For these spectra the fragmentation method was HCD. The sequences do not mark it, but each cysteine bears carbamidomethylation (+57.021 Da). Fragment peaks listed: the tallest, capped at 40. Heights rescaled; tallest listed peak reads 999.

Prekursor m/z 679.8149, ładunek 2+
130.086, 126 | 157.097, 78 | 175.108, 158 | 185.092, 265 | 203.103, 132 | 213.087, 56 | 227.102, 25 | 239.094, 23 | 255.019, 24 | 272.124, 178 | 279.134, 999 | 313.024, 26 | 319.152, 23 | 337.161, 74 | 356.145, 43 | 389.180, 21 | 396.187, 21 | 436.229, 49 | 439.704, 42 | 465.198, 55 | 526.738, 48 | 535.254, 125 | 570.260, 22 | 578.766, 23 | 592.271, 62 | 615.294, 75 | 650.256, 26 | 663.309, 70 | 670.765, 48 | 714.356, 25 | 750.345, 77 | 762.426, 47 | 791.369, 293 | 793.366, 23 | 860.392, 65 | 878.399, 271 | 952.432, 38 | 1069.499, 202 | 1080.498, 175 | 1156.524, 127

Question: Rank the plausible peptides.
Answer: TTSPEEVHAQPY 0.99

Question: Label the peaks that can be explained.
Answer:
  279.134 y(2)
  615.294 y(5)
  714.356 y(6)
  1069.499 y(9)
  535.254 y(9)^2+
  1156.524 y(10)
  578.766 y(10)^2+
  203.103 b(2)
  952.432 b(9)
  1080.498 b(10)
  389.180 y(3)-18
  526.738 y(9)-17^2+
  570.260 y(10)-17^2+
  185.092 b(2)-18
  272.124 b(3)-18
  175.108 a(2)
  227.102 internal PE
  337.161 internal HAQ
  356.145 internal PEE
  436.229 internal VHAQ
  592.271 internal PEEVH
  663.309 internal PEEVHA

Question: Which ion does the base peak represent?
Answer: The m/z 279.134 peak is y(2), meaning the last 2 residues (PY), charge 1+.

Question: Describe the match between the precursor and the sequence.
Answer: +0.2 ppm, based on a calculated m/z of 679.8148.